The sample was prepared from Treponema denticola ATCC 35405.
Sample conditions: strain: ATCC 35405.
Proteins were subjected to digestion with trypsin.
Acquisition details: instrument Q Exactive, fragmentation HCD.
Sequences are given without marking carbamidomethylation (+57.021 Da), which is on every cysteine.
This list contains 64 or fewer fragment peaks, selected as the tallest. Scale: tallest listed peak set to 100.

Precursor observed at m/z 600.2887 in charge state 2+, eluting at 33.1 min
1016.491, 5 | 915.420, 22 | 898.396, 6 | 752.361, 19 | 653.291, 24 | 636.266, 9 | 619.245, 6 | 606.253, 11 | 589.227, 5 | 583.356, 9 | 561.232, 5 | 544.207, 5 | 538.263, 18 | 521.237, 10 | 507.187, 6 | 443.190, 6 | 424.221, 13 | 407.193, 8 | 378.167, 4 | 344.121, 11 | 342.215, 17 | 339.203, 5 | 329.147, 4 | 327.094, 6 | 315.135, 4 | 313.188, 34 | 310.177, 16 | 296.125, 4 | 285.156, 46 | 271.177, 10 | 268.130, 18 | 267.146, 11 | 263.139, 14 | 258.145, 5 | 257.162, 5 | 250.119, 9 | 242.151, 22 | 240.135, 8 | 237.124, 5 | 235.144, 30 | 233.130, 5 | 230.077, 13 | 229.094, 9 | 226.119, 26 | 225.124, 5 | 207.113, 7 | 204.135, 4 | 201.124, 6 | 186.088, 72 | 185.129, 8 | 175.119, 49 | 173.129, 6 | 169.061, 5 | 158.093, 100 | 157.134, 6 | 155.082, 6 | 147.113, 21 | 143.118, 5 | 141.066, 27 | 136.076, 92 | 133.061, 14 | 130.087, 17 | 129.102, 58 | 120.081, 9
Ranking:
  NAVYVDNNYK 0.99
Monoisotopic mass: 1198.5619 Da | Bonds covered: 8 of 9 | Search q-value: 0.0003 | Observed mass: 1198.563 Da | Order not fixed by the main ion series: N1-A2
Assignments: 147.113 (y1), 310.177 (y2), 424.221 (y3), 538.263 (y4), 653.291 (y5), 752.361 (y6), 915.420 (y7), 186.088 (b2), 285.156 (b3), 129.102 (y1-H2O), 130.087 (y1-NH3), 407.193 (y3-NH3), 521.237 (y4-NH3), 636.266 (y5-NH3), 898.396 (y7-NH3), 169.061 (b2-NH3), 267.146 (b3-H2O), 268.130 (b3-NH3), 158.093 (a2), 257.162 (a3), 229.094 (int(NN)), 230.077 (int(DN)), 235.144 (int(VY-CO)), 263.139 (int(VY)), 329.147 (int(VDN)), 344.121 (int(DNN)), 378.167 (int(YVD)), 443.190 (int(VDNN)), 507.187 (int(DNNY)), 136.076 (Y immonium)